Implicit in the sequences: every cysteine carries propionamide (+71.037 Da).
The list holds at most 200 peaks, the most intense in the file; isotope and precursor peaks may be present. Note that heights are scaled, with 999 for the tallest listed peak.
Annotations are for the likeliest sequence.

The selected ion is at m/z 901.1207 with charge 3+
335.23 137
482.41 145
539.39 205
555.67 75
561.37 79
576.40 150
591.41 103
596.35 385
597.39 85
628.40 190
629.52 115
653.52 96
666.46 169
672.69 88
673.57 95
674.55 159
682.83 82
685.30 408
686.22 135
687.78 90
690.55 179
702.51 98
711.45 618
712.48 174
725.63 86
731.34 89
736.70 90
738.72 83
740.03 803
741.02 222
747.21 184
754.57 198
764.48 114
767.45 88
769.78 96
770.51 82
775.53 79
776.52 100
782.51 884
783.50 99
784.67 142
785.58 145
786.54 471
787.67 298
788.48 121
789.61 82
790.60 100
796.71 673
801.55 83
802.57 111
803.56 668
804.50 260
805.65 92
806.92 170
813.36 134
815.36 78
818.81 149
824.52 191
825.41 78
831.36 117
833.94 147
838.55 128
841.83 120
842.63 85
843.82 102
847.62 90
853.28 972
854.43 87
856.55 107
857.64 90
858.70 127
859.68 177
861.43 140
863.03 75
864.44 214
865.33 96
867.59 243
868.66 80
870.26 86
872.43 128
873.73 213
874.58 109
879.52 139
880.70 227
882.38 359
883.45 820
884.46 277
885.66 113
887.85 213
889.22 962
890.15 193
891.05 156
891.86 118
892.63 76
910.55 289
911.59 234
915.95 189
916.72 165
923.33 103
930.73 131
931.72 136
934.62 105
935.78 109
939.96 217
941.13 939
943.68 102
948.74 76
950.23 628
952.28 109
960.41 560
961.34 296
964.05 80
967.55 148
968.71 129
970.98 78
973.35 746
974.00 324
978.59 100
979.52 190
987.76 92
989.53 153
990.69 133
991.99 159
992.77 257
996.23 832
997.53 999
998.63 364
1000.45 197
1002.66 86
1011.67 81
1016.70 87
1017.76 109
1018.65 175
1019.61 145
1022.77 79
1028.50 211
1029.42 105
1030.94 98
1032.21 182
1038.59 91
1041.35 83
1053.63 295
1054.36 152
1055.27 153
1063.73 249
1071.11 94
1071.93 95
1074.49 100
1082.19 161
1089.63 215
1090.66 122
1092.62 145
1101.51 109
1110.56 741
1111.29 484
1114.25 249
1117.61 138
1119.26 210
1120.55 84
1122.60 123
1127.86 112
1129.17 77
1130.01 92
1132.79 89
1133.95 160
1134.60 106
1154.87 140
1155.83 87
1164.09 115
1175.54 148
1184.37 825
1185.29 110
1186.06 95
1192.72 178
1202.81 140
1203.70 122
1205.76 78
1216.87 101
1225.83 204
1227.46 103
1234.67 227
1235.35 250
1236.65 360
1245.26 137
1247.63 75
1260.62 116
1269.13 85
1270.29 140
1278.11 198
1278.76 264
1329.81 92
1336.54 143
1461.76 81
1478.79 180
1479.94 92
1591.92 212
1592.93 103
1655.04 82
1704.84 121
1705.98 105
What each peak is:
  335.23 y3
  482.41 y4
  539.39 y5
  555.67 y12++
  576.40 b5
  596.35 y6
  597.39 y6 13C
  690.55 b6
  711.45 y7
  712.48 y7 13C
  740.03 b13++
  775.53 a7
  782.51 y8
  783.50 y8 13C
  796.71 b14++
  803.56 b7
  804.50 b7 13C
  806.92 y16++
  853.28 b15++ or y9
  910.55 y10
  950.23 y19++
  960.41 b18++
  996.23 b19++
  997.53 y11
  998.63 y11 13C
  1018.65 b9
  1053.63 b20++
  1063.73 y21++
  1082.19 b21++
  1089.63 b10
  1090.66 b10 13C
  1110.56 y12
  1184.37 b23++
  1205.76 y13-H2O
  1234.67 b24++
  1245.26 y24++
  1478.79 b13
  1479.94 b13 13C
  1591.92 b14
  1592.93 b14 13C
  1704.84 b15
  1705.98 b15 13C
Peptide matches:
- LVYAENISQANQFILSGAADGGFTSK (99%)
PTMs: none; Mass error: +0.3 ppm; Matched intensity: 36%; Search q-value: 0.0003; Precursor neutral mass: 2700.340 Da; Residues whose order the peaks leave open: L1-V2, Y3-E5, S8-Q9, N11-F13, G17-A18, S25-K26

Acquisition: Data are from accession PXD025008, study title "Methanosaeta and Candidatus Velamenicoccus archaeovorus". The proteins had been digested by trypsin. Acquired on LTQ Orbitrap Velos with CID. Low-resolution MS/MS; allow 0.5 m/z on fragment masses.